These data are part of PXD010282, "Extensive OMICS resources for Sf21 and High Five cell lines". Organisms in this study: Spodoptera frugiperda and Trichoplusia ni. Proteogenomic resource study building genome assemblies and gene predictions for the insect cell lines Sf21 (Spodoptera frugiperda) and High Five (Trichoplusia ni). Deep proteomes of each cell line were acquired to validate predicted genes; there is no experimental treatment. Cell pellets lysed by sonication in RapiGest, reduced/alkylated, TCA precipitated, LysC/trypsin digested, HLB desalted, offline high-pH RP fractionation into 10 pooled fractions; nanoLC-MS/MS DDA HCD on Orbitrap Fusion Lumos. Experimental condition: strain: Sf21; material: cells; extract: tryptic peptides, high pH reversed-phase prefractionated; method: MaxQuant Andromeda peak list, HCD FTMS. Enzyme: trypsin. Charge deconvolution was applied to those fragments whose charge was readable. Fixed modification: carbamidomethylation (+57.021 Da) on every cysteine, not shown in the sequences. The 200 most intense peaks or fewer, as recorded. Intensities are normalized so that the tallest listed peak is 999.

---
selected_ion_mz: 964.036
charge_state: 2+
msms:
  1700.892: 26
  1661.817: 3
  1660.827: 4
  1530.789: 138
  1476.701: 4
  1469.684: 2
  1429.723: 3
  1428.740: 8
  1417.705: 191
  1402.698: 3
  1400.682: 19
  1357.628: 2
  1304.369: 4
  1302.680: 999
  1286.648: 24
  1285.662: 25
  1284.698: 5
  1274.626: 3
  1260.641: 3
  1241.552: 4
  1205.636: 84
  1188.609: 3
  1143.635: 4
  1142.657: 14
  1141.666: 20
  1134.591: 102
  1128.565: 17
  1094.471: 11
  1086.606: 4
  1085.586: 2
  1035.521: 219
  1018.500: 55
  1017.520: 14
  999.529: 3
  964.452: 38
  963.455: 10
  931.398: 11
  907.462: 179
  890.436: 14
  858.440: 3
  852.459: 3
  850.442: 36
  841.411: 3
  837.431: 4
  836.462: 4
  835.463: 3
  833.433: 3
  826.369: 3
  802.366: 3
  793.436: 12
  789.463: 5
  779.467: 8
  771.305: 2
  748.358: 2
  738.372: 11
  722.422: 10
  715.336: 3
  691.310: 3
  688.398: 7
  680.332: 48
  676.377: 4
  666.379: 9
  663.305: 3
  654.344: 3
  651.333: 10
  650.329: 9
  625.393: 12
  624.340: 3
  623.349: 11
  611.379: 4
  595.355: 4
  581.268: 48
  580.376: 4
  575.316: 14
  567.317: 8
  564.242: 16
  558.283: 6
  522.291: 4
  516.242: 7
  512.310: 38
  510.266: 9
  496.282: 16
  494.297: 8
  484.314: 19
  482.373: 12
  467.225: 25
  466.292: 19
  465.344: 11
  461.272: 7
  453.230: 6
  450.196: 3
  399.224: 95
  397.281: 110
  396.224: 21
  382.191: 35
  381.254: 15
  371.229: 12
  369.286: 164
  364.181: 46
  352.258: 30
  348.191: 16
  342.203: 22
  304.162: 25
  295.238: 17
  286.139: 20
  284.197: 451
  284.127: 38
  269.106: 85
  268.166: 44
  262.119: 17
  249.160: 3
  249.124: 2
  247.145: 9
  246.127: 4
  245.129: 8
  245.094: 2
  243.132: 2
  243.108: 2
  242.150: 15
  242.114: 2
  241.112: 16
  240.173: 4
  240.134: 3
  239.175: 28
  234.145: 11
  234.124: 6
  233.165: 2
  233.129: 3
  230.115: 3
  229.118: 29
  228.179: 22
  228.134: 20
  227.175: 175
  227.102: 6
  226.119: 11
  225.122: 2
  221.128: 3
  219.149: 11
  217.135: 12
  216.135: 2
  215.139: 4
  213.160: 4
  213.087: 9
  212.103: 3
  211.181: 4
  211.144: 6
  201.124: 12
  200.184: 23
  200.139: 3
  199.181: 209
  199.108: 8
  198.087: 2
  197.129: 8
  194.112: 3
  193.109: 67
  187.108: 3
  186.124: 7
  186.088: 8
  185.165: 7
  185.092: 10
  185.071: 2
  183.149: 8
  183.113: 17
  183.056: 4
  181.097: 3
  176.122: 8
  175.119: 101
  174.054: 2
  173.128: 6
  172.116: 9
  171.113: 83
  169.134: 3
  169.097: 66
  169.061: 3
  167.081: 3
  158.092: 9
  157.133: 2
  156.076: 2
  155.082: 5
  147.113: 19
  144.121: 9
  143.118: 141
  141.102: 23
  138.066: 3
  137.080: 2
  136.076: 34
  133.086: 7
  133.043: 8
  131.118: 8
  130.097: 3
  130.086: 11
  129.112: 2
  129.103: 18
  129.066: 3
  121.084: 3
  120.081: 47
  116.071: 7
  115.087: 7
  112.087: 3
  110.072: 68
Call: LIGILDPAVQGGIVNYER (99%)
PTMs: none
Formula: C87H143N23O26
Peak annotations: 1302.680 (y12); 284.197 (b3); 1035.521 (y9); 199.181 (a2); 1417.705 (y13); 907.462 (y8); 227.175 (b2); 369.286 (a4); 143.118 (IG-CO internal); 1530.789 (y14); 397.281 (b4); 1134.591 (y10); 175.119 (y1); 399.224 (GILD internal); 1205.636 (y11); 171.113 (IG internal); 169.097 (PA internal); 1018.500 (y9-NH3); 581.268 (y4); 680.332 (y5); 268.166 (PAV internal); 850.442 (y7); 136.076 (Imm-Y); 229.118 (LD internal); 1700.892 (y16); 467.225 (y3); 304.162 (y2); 1285.662 (y12-NH3); 200.184 (a2 M+1); 141.102 (PA-CO internal); 228.179 (b2 M+1); 342.203 (ILD internal); 396.224 (PAVQ internal); 228.134 (VQ internal); 1400.682 (y13-NH3); 564.242 (y4-NH3); 890.436 (y8-NH3); 1017.520 (y9-H2O); 625.393 (b6); 201.124 (LD-CO internal); 185.092 (DP-CO internal); 172.116 (IG internal M+1); 158.092 (y1-NH3); 510.266 (PAVQGG internal); 213.087 (DP internal); 144.121 (IG-CO internal M+1); 186.088 (QG internal); 176.122 (y1 M+1); 185.165 (IV-CO internal); 213.160 (IV internal); 200.139 (VQ-CO internal); 112.087 (Imm-R-NH3); 1188.609 (y11-NH3); 450.196 (y3-NH3); 663.305 (y5-NH3); 137.080 (Imm-Y M+1); 243.108 (QGG internal)